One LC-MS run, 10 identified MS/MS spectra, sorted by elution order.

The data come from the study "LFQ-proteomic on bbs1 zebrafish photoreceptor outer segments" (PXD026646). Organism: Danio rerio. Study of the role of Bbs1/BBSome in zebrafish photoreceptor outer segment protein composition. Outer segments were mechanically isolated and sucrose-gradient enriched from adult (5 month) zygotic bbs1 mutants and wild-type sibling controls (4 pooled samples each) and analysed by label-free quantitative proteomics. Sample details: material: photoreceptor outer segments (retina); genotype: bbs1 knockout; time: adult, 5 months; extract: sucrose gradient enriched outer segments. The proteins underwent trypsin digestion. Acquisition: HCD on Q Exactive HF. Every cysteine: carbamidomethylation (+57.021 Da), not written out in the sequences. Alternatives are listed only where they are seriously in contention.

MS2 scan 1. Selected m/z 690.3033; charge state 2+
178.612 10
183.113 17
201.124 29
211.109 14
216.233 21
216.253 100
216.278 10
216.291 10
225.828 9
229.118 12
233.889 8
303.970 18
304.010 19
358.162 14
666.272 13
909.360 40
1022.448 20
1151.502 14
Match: EVELNEM(+15.99)DQEK
Estimated probability: 90%
Other possibilities: nothing close
Modifications: oxidation on M7
Formula: C55H90N14O25S
Bond coverage: 4 of 10
Neutral mass: 1378.592 Da
Peaks accounted for:
178.612 10 ?
183.113 17 ?
201.124 29 a2
211.109 14 b2-H2O
216.233 21 ?
216.253 100 ?
216.278 10 ?
216.291 10 ?
225.828 9 ?
229.118 12 b2
233.889 8 ?
303.970 18 ?
304.010 19 ?
358.162 14 b3
666.272 13 y5
909.360 40 y7
1022.448 20 y8
1151.502 14 y9

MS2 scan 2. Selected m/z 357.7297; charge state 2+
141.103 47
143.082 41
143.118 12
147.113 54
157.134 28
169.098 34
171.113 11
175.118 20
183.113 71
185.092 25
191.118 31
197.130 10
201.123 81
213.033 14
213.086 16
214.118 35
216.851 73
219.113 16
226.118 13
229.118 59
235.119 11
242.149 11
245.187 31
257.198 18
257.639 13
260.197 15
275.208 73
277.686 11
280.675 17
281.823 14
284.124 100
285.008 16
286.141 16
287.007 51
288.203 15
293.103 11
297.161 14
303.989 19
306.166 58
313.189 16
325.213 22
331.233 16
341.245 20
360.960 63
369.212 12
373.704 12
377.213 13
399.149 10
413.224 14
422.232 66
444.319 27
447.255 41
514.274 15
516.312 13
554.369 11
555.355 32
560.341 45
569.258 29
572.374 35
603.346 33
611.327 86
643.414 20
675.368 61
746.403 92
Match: AAQLAIK
Estimated probability: 90%
Other possibilities: nothing close
Modifications: none
Formula: C32H59N9O9
Bond coverage: 6 of 6
Neutral mass: 713.445 Da
Peaks accounted for:
141.103 47 ?
143.082 41 b2
143.118 12 ?
147.113 54 y1
157.134 28 ?
169.098 34 ?
171.113 11 ?
175.118 20 ?
183.113 71 ?
185.092 25 ?
191.118 31 ?
197.130 10 ?
201.123 81 ?
213.033 14 ?
213.086 16 ?
214.118 35 ?
216.851 73 ?
219.113 16 ?
226.118 13 ?
229.118 59 ?
235.119 11 ?
242.149 11 ?
245.187 31 ?
257.198 18 ?
257.639 13 ?
260.197 15 y2
275.208 73 ?
277.686 11 ?
280.675 17 ?
281.823 14 ?
284.124 100 ?
285.008 16 ?
286.141 16 ?
287.007 51 ?
288.203 15 ?
293.103 11 ?
297.161 14 ?
303.989 19 ?
306.166 58 ?
313.189 16 ?
325.213 22 ?
331.233 16 y3
341.245 20 ?
360.960 63 ?
369.212 12 ?
373.704 12 ?
377.213 13 ?
399.149 10 ?
413.224 14 ?
422.232 66 ?
444.319 27 y4
447.255 41 ?
514.274 15 ?
516.312 13 ?
554.369 11 ?
555.355 32 y5-NH3
560.341 45 ?
569.258 29 ?
572.374 35 y5
603.346 33 ?
611.327 86 ?
643.414 20 y6
675.368 61 ?
746.403 92 ?

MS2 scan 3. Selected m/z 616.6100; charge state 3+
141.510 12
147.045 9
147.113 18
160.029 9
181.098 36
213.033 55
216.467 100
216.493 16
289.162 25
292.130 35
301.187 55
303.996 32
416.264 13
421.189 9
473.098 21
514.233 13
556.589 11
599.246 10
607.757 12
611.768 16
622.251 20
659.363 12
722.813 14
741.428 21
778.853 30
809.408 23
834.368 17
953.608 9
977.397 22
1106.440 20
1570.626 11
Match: YQLSIHETEDNNDNR
Estimated probability: 90%
Other possibilities: nothing close
Modifications: none
Formula: C75H114N24O31
Bond coverage: 5 of 14
Neutral mass: 1846.808 Da
Peaks accounted for:
141.510 12 ?
147.045 9 ?
147.113 18 ?
160.029 9 ?
181.098 36 ?
213.033 55 ?
216.467 100 ?
216.493 16 ?
289.162 25 y2
292.130 35 b2
301.187 55 ?
303.996 32 ?
416.264 13 ?
421.189 9 ?
473.098 21 ?
514.233 13 ?
556.589 11 ?
599.246 10 ?
607.757 12 ?
611.768 16 ?
622.251 20 y10++
659.363 12 ?
722.813 14 ?
741.428 21 ?
778.853 30 y13++
809.408 23 ?
834.368 17 y14-NH3++
953.608 9 ?
977.397 22 y8
1106.440 20 y9
1570.626 11 ?

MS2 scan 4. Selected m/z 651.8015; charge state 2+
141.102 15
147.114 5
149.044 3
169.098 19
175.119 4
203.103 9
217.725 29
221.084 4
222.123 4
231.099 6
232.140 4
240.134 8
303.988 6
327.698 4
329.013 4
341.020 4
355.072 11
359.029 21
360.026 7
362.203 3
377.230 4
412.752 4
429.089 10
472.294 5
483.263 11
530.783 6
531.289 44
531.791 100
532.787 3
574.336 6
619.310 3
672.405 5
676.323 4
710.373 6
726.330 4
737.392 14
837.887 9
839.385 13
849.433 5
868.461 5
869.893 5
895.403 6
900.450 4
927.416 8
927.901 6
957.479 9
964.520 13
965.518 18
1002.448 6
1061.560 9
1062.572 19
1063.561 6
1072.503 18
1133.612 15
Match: TEDGYYQITGR
Estimated probability: 90%
Other possibilities: nothing close
Modifications: none
Formula: C56H83N15O21
Bond coverage: 7 of 10
Neutral mass: 1301.588 Da
Peaks accounted for:
141.102 15 ?
147.114 5 ?
149.044 3 ?
169.098 19 ?
175.119 4 y1
203.103 9 a2
217.725 29 ?
221.084 4 ?
222.123 4 ?
231.099 6 b2
232.140 4 y2
240.134 8 ?
303.988 6 ?
327.698 4 ?
329.013 4 ?
341.020 4 ?
355.072 11 ?
359.029 21 ?
360.026 7 ?
362.203 3 ?
377.230 4 ?
412.752 4 ?
429.089 10 ?
472.294 5 ?
483.263 11 ?
530.783 6 ?
531.289 44 ?
531.791 100 ?
532.787 3 ?
574.336 6 y5
619.310 3 ?
672.405 5 ?
676.323 4 ?
710.373 6 ?
726.330 4 ?
737.392 14 y6
837.887 9 ?
839.385 13 ?
849.433 5 ?
868.461 5 ?
869.893 5 ?
895.403 6 ?
900.450 4 y7
927.416 8 ?
927.901 6 ?
957.479 9 y8
964.520 13 ?
965.518 18 ?
1002.448 6 ?
1061.560 9 ?
1062.572 19 ?
1063.561 6 ?
1072.503 18 y9
1133.612 15 ?
Likely also present: ISVYYNEATGGK, charge 2, m/z 651.32; its peaks: y1 147.114, y4 362.203, y7 676.323, y8 839.385, y9 1002.448

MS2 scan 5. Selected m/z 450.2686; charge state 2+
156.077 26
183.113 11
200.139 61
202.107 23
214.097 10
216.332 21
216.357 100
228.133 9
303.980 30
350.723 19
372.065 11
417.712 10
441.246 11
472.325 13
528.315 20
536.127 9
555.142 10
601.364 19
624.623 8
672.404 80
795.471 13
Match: NLAEALLR
Estimated probability: 90%
Other possibilities: nothing close
Modifications: none
Formula: C39H70N12O12
Bond coverage: 3 of 7
Neutral mass: 898.523 Da
Peaks accounted for:
156.077 26 ?
183.113 11 ?
200.139 61 a2
202.107 23 ?
214.097 10 ?
216.332 21 ?
216.357 100 ?
228.133 9 b2
303.980 30 ?
350.723 19 ?
372.065 11 ?
417.712 10 ?
441.246 11 ?
472.325 13 y4
528.315 20 ?
536.127 9 ?
555.142 10 ?
601.364 19 y5
624.623 8 ?
672.404 80 y6
795.471 13 ?

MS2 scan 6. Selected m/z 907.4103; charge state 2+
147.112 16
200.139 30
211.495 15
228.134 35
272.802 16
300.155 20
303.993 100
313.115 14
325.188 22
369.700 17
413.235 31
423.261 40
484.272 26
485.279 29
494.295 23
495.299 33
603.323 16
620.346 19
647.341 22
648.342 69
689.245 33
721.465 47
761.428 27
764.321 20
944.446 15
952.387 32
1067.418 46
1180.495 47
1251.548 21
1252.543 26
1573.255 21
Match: NLSTFAIDGMDCEVNK
Estimated probability: 90%
Other possibilities: nothing close
Modifications: only the fixed ones
Formula: C75H120N20O28S2
Bond coverage: 7 of 15
Neutral mass: 1812.806 Da
Peaks accounted for:
147.112 16 y1
200.139 30 a2
211.495 15 ?
228.134 35 b2
272.802 16 ?
300.155 20 internal AID
303.993 100 ?
313.115 14 ?
325.188 22 ?
369.700 17 ?
413.235 31 ?
423.261 40 ?
484.272 26 ?
485.279 29 ?
494.295 23 ?
495.299 33 ?
603.323 16 ?
620.346 19 ?
647.341 22 ?
648.342 69 ?
689.245 33 ?
721.465 47 ?
761.428 27 ?
764.321 20 y6
944.446 15 ?
952.387 32 y8
1067.418 46 y9
1180.495 47 y10
1251.548 21 y11
1252.543 26 y11 iso1
1573.255 21 ?

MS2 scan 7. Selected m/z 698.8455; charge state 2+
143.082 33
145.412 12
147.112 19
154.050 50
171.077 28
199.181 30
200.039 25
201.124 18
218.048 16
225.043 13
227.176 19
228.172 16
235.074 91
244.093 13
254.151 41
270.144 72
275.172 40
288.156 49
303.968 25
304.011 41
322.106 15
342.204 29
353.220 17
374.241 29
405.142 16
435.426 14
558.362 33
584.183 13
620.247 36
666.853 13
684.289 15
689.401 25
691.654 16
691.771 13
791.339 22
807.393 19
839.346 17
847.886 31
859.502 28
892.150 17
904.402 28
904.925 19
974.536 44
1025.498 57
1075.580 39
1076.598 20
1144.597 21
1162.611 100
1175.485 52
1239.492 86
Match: SM(+15.99)STDGLMALVGAK
Estimated probability: 99%
Other possibilities: nothing close
Modifications: oxidation on M2
Formula: C57H101N15O21S2
Bond coverage: 9 of 13
Neutral mass: 1395.676 Da
Peaks accounted for:
143.082 33 ?
145.412 12 ?
147.112 19 y1
154.050 50 ?
171.077 28 b2-CH4SO
199.181 30 ?
200.039 25 ?
201.124 18 y2-NH3
218.048 16 ?
225.043 13 ?
227.176 19 ?
228.172 16 ?
235.074 91 b2
244.093 13 ?
254.151 41 ?
270.144 72 ?
275.172 40 y3
288.156 49 ?
303.968 25 ?
304.011 41 ?
322.106 15 b3
342.204 29 ?
353.220 17 ?
374.241 29 y4
405.142 16 b4-H2O
435.426 14 ?
558.362 33 y6
584.183 13 ?
620.247 36 ?
666.853 13 ?
684.289 15 ?
689.401 25 y7
691.654 16 ?
691.771 13 ?
791.339 22 ?
807.393 19 ?
839.346 17 ?
847.886 31 ?
859.502 28 y9
892.150 17 ?
904.402 28 ?
904.925 19 ?
974.536 44 y10
1025.498 57 ?
1075.580 39 y11
1076.598 20 ?
1144.597 21 y12-H2O
1162.611 100 y12
1175.485 52 ?
1239.492 86 ?

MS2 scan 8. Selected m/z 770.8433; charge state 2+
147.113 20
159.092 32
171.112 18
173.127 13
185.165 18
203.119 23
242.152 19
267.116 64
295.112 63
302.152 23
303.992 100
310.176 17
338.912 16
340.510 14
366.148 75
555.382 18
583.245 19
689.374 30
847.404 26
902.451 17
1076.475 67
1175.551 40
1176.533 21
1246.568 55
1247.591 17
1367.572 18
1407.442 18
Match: M(+15.99)FAVNDGFEGFYK
Estimated probability: 99%
Other possibilities: nothing close
Modifications: oxidation on M1
Formula: C72H97N15O21S
Bond coverage: 6 of 12
Neutral mass: 1539.672 Da
Peaks accounted for:
147.113 20 y1
159.092 32 ?
171.112 18 internal AV
173.127 13 ?
185.165 18 ?
203.119 23 ?
242.152 19 ?
267.116 64 a2
295.112 63 b2
302.152 23 b3-CH4SO
303.992 100 ?
310.176 17 y2
338.912 16 ?
340.510 14 ?
366.148 75 b3
555.382 18 ?
583.245 19 ?
689.374 30 ?
847.404 26 y7
902.451 17 ?
1076.475 67 y9
1175.551 40 y10
1176.533 21 ?
1246.568 55 y11
1247.591 17 ?
1367.572 18 ?
1407.442 18 ?

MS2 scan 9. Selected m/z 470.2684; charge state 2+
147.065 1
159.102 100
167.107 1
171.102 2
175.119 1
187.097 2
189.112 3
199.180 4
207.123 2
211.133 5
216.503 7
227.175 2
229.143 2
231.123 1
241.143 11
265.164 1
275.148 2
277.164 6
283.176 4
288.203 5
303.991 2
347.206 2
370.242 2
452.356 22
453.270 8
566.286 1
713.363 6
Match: LLFYDLR
Estimated probability: 90%
Other possibilities: nothing close
Modifications: none
Formula: C46H70N10O11
Bond coverage: 4 of 6
Neutral mass: 938.522 Da
Peaks accounted for:
147.065 1 ?
159.102 100 ?
167.107 1 ?
171.102 2 ?
175.119 1 y1
187.097 2 ?
189.112 3 ?
199.180 4 a2
207.123 2 ?
211.133 5 ?
216.503 7 ?
227.175 2 b2
229.143 2 ?
231.123 1 ?
241.143 11 ?
265.164 1 ?
275.148 2 ?
277.164 6 ?
283.176 4 ?
288.203 5 y2
303.991 2 ?
347.206 2 ?
370.242 2 ?
452.356 22 ?
453.270 8 ?
566.286 1 y4
713.363 6 y5

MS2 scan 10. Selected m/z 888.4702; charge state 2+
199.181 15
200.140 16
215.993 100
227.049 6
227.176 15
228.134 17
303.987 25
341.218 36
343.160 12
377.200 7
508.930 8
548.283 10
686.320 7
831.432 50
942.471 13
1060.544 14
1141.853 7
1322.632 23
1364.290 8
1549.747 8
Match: LINIDFTQPSVSQWK
Estimated probability: 90%
Other possibilities: nothing close
Modifications: none
Formula: C82H126N20O24
Bond coverage: 6 of 14
Neutral mass: 1774.926 Da
Peaks accounted for:
199.181 15 a2
200.140 16 internal IN-CO
215.993 100 ?
227.049 6 ?
227.176 15 b2
228.134 17 internal IN
303.987 25 ?
341.218 36 b3
343.160 12 internal NID
377.200 7 ?
508.930 8 ?
548.283 10 y4
686.320 7 ?
831.432 50 y7
942.471 13 y8-NH3
1060.544 14 y9
1141.853 7 ?
1322.632 23 y11
1364.290 8 ?
1549.747 8 y13